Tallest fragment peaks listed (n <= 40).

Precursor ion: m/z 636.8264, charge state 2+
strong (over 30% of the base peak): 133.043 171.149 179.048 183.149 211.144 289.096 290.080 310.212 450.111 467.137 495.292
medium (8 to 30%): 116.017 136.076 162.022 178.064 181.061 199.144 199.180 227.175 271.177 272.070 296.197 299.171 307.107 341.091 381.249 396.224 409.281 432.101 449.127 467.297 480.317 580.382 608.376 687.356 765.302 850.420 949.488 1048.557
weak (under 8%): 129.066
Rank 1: VVPLVAGGIC[+57.0215]QC[+57.0215]
P(correct): 0.99
PTMs: carbamidomethylation on C10 and carbamidomethylation on C12; Elemental formula: C54H93N15O16S2; Calculated mass: 1271.6366 Da; Intensity explained: 62%; Backbone bonds with an ion: 7 of 11; From protein: Pulmonary surfactant-associated protein B (SFTPB, P07988); Residues: 237-248; Species: Homo sapiens; Neutral mass: 1271.638 Da; Order not fixed by the main ion series: A6-I9
Peaks accounted for: 289.096: y2-H2O | 179.048: y1 | 310.212: int(VPL) | 290.080: y2-NH3 | 133.043: imm C(cam) | 495.292: int(PLVAGG) | 171.149: a2 | 450.111: y3-NH3 | 467.137: y3 | 307.107: y2 | 381.249: int(PLVA) | 199.144: b2 | 409.281: b4 | 296.197: b3 | 299.171: int(AGGI) | 449.127: y3-H2O | 765.302: y7

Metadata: Sample species: Homo sapiens. Recorded for this sample: material: sputum. Cleavage enzyme: trypsin. Data were collected on Q Exactive HF.